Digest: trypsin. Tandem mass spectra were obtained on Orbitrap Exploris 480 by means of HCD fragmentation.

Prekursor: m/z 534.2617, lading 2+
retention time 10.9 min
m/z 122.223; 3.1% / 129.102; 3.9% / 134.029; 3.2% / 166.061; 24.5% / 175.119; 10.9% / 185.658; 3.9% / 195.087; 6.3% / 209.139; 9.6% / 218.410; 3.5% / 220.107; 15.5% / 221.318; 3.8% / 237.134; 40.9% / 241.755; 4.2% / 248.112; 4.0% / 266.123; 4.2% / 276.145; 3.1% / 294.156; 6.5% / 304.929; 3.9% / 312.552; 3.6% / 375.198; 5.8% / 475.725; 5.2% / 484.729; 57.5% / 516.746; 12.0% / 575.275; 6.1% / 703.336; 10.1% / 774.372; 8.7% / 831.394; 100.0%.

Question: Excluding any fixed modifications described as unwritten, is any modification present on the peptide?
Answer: No reportable modification.

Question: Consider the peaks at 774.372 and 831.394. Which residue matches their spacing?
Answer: Measured gap 57.022 versus residue mass 57.021: a match to glycine (G).

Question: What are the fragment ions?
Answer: 175.12 = y1+; 375.20 = y3+; 575.28 = y5+; 703.34 = y6+; 774.37 = y7+; 831.39 = y8+; 484.73 = y9++; 237.13 = b2+; 294.16 = b3+; 475.73 = y9-H2O++; 276.15 = b3-H2O+; 209.14 = a2+; 195.09 = int. HG; 266.12 = int. HGA

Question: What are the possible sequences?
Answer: VHGAQAEAER (99%)

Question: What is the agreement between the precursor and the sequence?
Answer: By calculation the m/z is 534.2651, which means an error of -6.3 ppm.

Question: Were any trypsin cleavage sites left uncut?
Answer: No missed sites.

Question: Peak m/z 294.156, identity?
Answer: Peak m/z 294.156 -> b3+: the first 3 residues (VHG), charge 1+.